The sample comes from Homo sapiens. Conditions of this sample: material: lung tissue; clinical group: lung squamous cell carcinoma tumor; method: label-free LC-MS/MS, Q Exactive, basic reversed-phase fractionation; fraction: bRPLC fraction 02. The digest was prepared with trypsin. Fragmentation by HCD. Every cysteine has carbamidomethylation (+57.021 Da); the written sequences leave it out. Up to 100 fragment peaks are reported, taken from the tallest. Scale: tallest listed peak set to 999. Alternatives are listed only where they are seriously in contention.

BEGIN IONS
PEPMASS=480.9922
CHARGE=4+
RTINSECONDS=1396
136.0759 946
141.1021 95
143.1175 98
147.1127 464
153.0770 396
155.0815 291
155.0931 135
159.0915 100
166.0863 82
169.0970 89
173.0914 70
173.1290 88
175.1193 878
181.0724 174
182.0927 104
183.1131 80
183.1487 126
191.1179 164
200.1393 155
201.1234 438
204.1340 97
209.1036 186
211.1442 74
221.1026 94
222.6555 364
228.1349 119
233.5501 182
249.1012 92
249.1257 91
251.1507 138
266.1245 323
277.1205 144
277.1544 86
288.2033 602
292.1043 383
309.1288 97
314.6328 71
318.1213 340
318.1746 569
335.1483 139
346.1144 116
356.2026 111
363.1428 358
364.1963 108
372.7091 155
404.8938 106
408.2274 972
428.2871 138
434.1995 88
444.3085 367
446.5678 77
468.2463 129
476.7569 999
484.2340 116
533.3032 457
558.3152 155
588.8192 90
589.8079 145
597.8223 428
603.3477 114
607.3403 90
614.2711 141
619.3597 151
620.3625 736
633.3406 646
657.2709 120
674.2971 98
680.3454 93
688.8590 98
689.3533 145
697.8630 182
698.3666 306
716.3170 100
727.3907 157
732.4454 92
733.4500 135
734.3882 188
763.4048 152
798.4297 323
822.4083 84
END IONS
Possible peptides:
1. (carb)-HQAFEAELHANADRIR | almost certain
Modifications: carbamylation on the N-terminus
Chemical formula: C81H125N29O26
Precursor error: +2.4 ppm
Share of listed intensity explained: 54%
Backbone bonds with an ion: 12 of 15
Taxon: Homo sapiens
Neutral mass: 1919.940 Da
Residues whose order the peaks leave open: A3-F4, N11-D13
Peak assignments: y1 (175.1193), y2 (288.2033), y3 (444.3085), y3++ (222.6555), y6++ (372.7091), y7++ (408.2274), y8++ (476.7569), y8+++ (318.1746), y9++ (533.3032), y10++ (597.8223), y11++ (633.3406), y12++ (697.8630), b1 (181.0724), b2 (309.1288), y6-NH3 (727.3907), y6-NH3++ (364.1963), y7-NH3 (798.4297), y8-NH3++ (468.2463), y10-H2O++ (588.8192), y12-H2O++ (688.8590), y12-NH3++ (689.3533), b2-NH3 (292.1043), b3-NH3 (363.1428), a1 (153.0770), internal-HA (209.1036), internal-FE-CO (249.1257), internal-LH (251.1507), internal-FE (277.1205), y12++ isotope (698.3666)